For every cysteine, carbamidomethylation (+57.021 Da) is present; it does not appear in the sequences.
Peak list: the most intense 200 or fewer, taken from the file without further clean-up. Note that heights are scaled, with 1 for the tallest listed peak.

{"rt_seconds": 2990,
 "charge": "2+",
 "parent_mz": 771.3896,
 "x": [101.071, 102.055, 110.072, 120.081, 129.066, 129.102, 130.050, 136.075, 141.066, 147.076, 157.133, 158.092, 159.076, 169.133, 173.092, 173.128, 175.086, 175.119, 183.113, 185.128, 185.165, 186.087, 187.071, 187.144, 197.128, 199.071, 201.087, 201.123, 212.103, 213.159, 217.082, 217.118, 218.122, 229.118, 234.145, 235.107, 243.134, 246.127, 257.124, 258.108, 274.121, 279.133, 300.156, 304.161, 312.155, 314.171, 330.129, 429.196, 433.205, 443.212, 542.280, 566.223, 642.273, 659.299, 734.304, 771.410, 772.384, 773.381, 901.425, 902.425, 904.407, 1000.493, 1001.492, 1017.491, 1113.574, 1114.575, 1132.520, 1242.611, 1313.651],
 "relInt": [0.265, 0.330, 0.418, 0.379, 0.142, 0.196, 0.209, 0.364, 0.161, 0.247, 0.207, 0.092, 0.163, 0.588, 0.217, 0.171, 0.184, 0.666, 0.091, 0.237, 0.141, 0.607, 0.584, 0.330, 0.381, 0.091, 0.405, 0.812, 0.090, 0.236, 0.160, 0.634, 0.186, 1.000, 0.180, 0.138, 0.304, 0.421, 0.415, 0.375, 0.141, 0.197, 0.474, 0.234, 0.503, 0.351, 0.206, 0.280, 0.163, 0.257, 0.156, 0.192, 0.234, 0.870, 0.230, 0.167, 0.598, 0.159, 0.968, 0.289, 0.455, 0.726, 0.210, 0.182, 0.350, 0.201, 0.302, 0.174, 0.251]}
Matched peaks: 175.119 y1+; 304.161 y2+; 433.205 y3+; 659.299 y5+; 901.425 y7+; 1000.493 y8+; 1113.574 y9+; 1242.611 y10+; 1313.651 y11+; 229.118 b2+; 300.156 b3+; 429.196 b4+; 542.280 b5+; 158.092 y1-NH3+; 642.273 y5-NH3+; 201.123 a2+; 314.171 AEL internal; 330.129 EAE internal; 443.212 EAEL internal; 102.055 imm. E; 902.425 y7+ iso1; 1001.492 y8+ iso1; 1114.575 y9+ iso1
Best candidate: VEAELVELPEEER
Match probability: 0.99
Not ruled out: none close
Mods: none
Formula: C66H108N16O26
Error: +1.7 ppm
Bond coverage: 9 of 12
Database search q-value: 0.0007
Protein match: Ribosome-binding ATPase YchF (ychF, Q31QT3)
Organism: Synechococcus elongatus
Measured neutral mass: 1540.765 Da

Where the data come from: The sample analysed here came from Synechococcus elongatus PCC 7942 = FACHB-805. Sample details: strain: PCC 7942; material: isolated thylakoid membranes; genotype: wild type; medium: BG11; treatment: growth light (40 µmol photons m-2 s-1); time: 14 days. The digesting enzyme was trypsin. Recorded on Q Exactive.